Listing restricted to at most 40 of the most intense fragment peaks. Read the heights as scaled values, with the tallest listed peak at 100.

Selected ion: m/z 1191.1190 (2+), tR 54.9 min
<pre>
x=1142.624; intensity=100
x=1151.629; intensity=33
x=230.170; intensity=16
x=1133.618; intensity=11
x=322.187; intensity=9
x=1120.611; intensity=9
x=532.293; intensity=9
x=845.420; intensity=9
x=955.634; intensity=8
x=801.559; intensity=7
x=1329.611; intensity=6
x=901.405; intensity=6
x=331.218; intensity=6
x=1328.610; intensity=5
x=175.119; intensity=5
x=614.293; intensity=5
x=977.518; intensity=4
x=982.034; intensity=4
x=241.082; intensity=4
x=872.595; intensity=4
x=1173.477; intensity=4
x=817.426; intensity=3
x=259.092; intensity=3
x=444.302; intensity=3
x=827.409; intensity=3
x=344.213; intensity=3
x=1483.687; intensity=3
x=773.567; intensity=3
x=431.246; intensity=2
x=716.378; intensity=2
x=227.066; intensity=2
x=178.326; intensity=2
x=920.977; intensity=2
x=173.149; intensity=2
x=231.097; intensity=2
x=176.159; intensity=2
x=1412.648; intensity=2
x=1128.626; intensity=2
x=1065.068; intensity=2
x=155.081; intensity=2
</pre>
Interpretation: [+229.1629]-TLK[+229.1629]AT[+79.9663]GLQEGTEYEFR
Est. probability: 90%
Next best: none close
Modified residues: a TMT 6/10/11-plex tag on the N-terminus, a TMT 6/10/11-plex tag on K3 and phosphorylation on T5
Calculated monoisotopic mass: 2380.2081 Da
Mass error: +6.4 ppm
Matched intensity: 27%
Bonds covered: 9 of 15
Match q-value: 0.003
Neutral mass: 2380.223 Da
Order not fixed by the main ion series: G6-E9, G10-E12, Y13-E14
Assigned peaks: 175.12 is y1, 230.17 is tag ion, 322.19 is y2, 331.22 is b1, 444.30 is b2, 614.29 is y4, 773.57 is a3, 801.56 is b3, 872.60 is b4, 901.41 is y7, 955.63 is b5-98, 1328.61 is y11, 1329.61 is y11 13C

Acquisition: Species sampled: Mus musculus. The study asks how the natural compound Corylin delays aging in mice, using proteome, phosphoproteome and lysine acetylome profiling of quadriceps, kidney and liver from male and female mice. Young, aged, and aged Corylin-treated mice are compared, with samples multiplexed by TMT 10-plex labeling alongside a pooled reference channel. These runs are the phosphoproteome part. Sample conditions: strain: C57BL/6J; material: quadriceps muscle; extract: TiO2 phosphopeptide enrichment (acetyl-lysine flow-through); sex: male; mixed groups: young, aged, aged + Corylin, pooled reference. Proteolytic enzyme: trypsin. Instrument = Orbitrap Fusion Lumos.